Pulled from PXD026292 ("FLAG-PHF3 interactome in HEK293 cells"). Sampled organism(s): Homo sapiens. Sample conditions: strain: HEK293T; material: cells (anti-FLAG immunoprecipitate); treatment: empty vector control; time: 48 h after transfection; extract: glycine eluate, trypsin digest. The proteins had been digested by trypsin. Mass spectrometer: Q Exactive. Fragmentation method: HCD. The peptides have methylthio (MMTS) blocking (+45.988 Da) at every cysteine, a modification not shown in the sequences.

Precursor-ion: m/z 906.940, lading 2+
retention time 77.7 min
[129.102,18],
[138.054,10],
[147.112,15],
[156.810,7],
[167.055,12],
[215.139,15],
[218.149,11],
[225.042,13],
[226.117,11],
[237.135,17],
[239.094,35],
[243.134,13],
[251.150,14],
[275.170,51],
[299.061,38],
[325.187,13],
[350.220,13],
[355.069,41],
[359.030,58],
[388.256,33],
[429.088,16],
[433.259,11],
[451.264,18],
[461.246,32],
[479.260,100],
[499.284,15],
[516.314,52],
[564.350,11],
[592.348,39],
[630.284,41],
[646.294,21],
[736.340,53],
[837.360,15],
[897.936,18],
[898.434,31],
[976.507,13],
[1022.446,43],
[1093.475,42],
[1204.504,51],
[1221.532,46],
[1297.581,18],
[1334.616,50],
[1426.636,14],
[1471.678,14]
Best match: EIVHIQAGQCGN[Deamidated]QIGAK
Posterior probability: 50%
Close rivals: EIVHLQAGQCGN[Deamidated]QIGAK (prob. 50%)
I/L variants: identical fragment masses.
Neutral mass: 1811.865 Da
Identified fragments for the leading candidate: 129.102 [y_1-H2O]; 147.112 [y_1]; 215.139 [a_2]; 218.149 [y_2]; 237.135 [VH internal]; 243.134 [b_2]; 251.150 [HI internal]; 275.170 [y_3]; 350.220 [IVH internal]; 388.256 [y_4]; 451.264 [a_4]; 461.246 [b_4-H2O]; 479.260 [b_4]; 499.284 [y_5-NH3]; 516.314 [y_5]; 564.350 [a_5]; 592.348 [b_5]; 736.340 [y_14 2+]; 837.360 [y_8]; 897.936 [parent-H2O 2+]; 898.434 [parent-NH3 2+]; 1022.446 [y_10]; 1093.475 [y_11]; 1204.504 [y_12-NH3]; 1221.532 [y_12]; 1334.616 [y_13]; 1471.678 [y_14]